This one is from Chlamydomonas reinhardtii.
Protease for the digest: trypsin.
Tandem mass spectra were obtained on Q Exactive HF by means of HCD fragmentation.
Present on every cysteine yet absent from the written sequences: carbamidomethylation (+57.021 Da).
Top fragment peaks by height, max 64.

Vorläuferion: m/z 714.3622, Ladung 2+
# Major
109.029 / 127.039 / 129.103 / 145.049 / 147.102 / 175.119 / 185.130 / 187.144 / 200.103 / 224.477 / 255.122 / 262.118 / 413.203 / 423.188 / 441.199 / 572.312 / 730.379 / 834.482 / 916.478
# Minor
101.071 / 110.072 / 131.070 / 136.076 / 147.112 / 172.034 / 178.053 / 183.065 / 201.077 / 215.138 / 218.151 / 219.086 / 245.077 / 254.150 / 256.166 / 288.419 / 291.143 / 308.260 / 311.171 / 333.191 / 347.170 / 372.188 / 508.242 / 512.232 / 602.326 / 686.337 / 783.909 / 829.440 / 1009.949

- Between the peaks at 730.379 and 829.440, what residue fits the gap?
  Here the gap is 99.061, a match for valine (V) with its residue mass of 99.068.

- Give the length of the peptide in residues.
  It has 15 residues.

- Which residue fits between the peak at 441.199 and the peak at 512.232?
  For a gap of 71.033, the match is alanine (A), with residue mass 71.037.

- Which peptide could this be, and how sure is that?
  [Gln->pyro-Glu]-QESLASVSAPAAASR
Conf.: 99%

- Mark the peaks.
  imm Q 101.071; y1 175.119; int(APAA) 311.171; y3 333.191; a4 413.203; b4-18 423.188; b4 441.199; b5 512.232; y6 572.312; y8 730.379; y9 829.440; y10 916.478

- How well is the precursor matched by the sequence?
  Calculated m/z: 714.3599; error: +3.2 ppm.